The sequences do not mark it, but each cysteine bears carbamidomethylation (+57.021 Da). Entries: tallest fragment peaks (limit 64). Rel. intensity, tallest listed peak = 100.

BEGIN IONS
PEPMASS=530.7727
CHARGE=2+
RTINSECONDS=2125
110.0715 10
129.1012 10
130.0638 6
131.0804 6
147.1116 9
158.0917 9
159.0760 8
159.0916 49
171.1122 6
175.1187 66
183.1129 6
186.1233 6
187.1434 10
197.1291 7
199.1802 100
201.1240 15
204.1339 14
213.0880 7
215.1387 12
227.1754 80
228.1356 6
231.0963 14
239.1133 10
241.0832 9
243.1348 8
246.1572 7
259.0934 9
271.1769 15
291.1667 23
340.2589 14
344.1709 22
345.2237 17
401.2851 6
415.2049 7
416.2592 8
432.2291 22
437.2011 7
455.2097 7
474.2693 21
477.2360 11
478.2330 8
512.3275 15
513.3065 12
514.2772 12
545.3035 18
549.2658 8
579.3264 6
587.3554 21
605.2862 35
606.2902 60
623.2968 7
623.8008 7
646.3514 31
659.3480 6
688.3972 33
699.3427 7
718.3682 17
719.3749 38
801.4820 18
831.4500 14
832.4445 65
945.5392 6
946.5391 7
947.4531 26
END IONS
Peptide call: LDWTEQIR (99%)
Molecular formula: C47H73N13O15 | Observed mass: 1059.531 Da
Identified fragments: 175.1187 -> y1, 832.4445 -> y6, 159.0916 -> W immonium, 646.3514 -> y5, 947.4531 -> y7, 545.3035 -> y4, 201.1240 -> a2, 271.1769 -> y2-NH3, 158.0917 -> y1-NH3, 416.2592 -> y3, 415.2049 -> b3
Further peaks fit a co-eluting peptide: EELTLEGIR (2+), giving 259.0934 -> b2, 345.2237 -> y3, 474.2693 -> y4, 688.3972 -> y6, 801.4820 -> y7

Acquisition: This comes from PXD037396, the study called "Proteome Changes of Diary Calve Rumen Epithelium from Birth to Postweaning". The material is from Bos taurus. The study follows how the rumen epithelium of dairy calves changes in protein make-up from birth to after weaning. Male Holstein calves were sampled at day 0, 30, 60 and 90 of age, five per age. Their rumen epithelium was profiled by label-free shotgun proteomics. Rumen epithelium ground in liquid nitrogen, lysed in urea buffer, reduced, alkylated, acetone precipitated, trypsin digested and C18 desalted. Label-free nanoLC-MS/MS on a C18 column with a Q Exactive HF, data-dependent top-40 HCD. Experimental condition: strain: Holstein; material: rumen epithelium. The digest was prepared with trypsin. Spectra were acquired by HCD fragmentation; the instrument was Q Exactive HF.